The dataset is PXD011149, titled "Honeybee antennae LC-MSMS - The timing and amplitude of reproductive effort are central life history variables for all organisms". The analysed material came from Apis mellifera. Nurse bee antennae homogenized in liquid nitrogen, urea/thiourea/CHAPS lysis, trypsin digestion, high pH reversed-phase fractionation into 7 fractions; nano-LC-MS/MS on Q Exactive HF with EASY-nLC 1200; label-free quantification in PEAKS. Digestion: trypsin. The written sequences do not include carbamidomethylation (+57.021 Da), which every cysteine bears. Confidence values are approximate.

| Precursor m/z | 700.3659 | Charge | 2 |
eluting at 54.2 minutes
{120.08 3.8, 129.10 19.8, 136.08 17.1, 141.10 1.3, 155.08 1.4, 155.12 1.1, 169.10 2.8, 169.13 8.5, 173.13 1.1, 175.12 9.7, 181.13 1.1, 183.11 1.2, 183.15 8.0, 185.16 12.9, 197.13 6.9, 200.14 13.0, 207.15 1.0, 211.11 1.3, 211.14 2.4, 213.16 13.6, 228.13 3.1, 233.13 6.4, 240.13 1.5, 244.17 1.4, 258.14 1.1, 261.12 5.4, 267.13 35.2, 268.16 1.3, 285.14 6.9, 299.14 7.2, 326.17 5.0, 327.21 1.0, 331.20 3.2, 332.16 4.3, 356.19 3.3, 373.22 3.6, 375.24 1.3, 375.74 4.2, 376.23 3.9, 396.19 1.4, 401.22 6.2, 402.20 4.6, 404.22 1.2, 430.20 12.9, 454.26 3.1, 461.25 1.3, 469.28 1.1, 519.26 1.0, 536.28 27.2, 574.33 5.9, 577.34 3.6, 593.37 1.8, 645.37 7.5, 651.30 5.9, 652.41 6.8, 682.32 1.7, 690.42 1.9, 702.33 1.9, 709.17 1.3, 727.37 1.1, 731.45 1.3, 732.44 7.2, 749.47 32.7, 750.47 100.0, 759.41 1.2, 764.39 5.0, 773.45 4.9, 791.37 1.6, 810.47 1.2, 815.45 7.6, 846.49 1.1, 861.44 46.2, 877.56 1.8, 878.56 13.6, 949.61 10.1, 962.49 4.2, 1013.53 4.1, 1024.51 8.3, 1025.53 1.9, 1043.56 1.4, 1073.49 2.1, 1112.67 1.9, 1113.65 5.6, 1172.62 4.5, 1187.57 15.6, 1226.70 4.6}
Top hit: LVYYPLDYPTR 0.99
Chemical formula: C68H98N14O18 | Calculated mass: 1398.7184 Da | Explained intensity: 27% | Backbone bonds with an ion: 7 of 10 | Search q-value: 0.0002 | Protein match: Mitochondrial amidoxime reducing component 2 (LOC724919, A0A7M7MFW4) | Protein positions: 171-181 | Taxon: Apis mellifera | Measured neutral mass: 1398.717 Da | Order not fixed by the main ion series: L1-V2, L6-D7, P9-T10
Peak labels:
- immonium Y, 136.08
- y(1), 175.12
- a(2), 185.16
- b(2), 213.16
- int(PLD), 326.17
- y(3)-NH3, 356.19
- y(3), 373.22
- y(4)-NH3, 519.26
- y(4), 536.28
- y(6), 764.39
- y(7), 861.44
- y(8), 1024.51
- y(9), 1187.57